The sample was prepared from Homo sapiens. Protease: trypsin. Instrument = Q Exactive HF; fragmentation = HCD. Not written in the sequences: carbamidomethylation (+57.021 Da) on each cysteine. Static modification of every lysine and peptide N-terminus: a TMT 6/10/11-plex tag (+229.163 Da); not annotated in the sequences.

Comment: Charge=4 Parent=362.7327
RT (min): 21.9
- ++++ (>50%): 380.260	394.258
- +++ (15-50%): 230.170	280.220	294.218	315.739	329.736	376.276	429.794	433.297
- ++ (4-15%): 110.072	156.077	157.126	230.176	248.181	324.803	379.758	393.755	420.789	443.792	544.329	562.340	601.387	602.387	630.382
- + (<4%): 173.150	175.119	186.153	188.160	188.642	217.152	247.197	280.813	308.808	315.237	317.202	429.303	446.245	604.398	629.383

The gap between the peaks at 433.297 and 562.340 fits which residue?
It works out to 129.043, which fits glutamate (E) (residue mass 129.043).

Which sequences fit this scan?
KAEVEGK
Match confidence: very high, 99%

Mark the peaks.
188.642 y1++, 217.152 y2++, 230.170 cleaved tag, 294.218 b1++, 329.736 b2++, 376.276 y1, 394.258 b3++, 433.297 y2, 443.792 b4++, 544.329 y3-H2O, 562.340 y3

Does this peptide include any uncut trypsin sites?
Missed cleavage count: 1; located after K1.

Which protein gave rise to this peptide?
Heterogeneous nuclear ribonucleoprotein U (HNRNPU, Q00839), residues 620 to 626.